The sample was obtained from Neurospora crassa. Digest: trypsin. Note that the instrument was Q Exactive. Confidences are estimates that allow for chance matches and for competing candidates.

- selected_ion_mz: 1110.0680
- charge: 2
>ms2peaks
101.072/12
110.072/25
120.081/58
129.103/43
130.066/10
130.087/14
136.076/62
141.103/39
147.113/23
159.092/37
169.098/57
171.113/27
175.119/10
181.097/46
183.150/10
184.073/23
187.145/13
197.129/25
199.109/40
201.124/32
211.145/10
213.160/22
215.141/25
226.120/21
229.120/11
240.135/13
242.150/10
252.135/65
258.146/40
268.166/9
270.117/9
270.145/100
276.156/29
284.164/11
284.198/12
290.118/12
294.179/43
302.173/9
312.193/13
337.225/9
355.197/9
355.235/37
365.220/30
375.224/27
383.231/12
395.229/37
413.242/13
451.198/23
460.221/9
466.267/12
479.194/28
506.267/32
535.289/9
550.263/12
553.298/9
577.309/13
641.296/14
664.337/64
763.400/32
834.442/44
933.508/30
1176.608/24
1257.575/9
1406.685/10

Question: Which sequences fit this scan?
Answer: {"APTITSLETEGWVAVSAMVEK": "99%"}

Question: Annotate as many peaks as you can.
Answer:
m/z 129.10: y1-H2O
m/z 130.09: y1-NH3
m/z 141.10: a2
m/z 147.11: y1
m/z 159.09: Imm-W
m/z 169.10: b2
m/z 171.11: internal VA
m/z 181.10: internal PT-H2O
m/z 187.15: internal TI-CO
m/z 197.13: internal TI-H2O
m/z 199.11: internal PT
m/z 201.12: internal SL
m/z 215.14: internal TI
m/z 229.12: internal VE
m/z 242.15: a3
m/z 252.14: b3-H2O
m/z 258.15: y2-H2O
m/z 270.15: b3
m/z 276.16: y2
m/z 290.12: internal SAM
m/z 294.18: internal PTI-H2O
m/z 302.17: internal ITS
m/z 312.19: internal PTI
m/z 355.24: a4
m/z 365.22: b4-H2O
m/z 375.22: y3
m/z 383.23: b4
m/z 413.24: internal PTIT
m/z 466.27: b5-H2O
m/z 506.27: y4
m/z 553.30: b6-H2O
m/z 577.31: y5
m/z 664.34: y6
m/z 763.40: y7
m/z 834.44: y8
m/z 933.51: y9
m/z 1176.61: y11
m/z 1406.69: y13